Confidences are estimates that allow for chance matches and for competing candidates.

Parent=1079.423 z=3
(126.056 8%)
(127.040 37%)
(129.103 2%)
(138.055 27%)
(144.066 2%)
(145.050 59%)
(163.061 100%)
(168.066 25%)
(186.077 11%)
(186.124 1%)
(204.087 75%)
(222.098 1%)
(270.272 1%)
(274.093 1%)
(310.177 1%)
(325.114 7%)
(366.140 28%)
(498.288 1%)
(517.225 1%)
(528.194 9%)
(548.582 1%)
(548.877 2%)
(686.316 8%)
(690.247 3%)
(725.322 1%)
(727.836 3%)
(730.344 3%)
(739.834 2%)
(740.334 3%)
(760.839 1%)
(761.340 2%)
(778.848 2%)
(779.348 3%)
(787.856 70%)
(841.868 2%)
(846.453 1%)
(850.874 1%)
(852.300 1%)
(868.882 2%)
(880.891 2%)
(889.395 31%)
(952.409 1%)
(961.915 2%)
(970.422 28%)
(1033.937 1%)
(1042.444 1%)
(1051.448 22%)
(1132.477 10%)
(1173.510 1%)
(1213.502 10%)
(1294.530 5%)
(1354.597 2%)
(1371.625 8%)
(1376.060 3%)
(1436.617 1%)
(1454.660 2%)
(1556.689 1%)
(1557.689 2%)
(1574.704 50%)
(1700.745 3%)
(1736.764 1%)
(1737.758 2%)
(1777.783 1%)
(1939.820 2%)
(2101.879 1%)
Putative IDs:
1. DTGKDAVN(HexNAc2Hex9)C(cam)TYK (prob. 90%)
Theoretical neutral mass: 3235.2478 Da; Share of listed intensity explained: 59%; Bonds covered: 3 of 11; Taxon: Homo sapiens; Measured neutral mass: 3235.247 Da; Order taken from the database: D1-K4, A6-T10, Y11-K12
Ion assignments:
ion	m/z
oxonium HexNAc	204.087
Y1²⁺	787.856
Y1	1574.704
Y2²⁺	889.395
oxonium HexHexNAc	366.140
y8	970.422
oxonium HexNAc fragment	138.055
oxonium HexNAc-2H2O	168.066
Y4²⁺	1051.448
oxonium HexNAc-H2O	186.077
Y5²⁺	1132.477
oxonium Hex2HexNAc	528.194
Y0	1371.625
Y0²⁺	686.316
y1-H2O	129.103
oxonium HexNAc fragment	144.066
Y3	1939.820
b5	517.225
Y2	1777.783
Y4	2101.879
y2	310.177
int GK	186.124
y8-H2O	952.409

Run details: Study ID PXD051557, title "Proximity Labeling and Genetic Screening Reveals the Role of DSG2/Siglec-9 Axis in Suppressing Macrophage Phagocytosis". Taxon: Homo sapiens. The sample: strain: A375 melanoma cell line; material: cells; extract: streptavidin enrichment of biotinylated proteins. The proteins had been digested by trypsin. Instrument and fragmentation method: Q Exactive, HCD.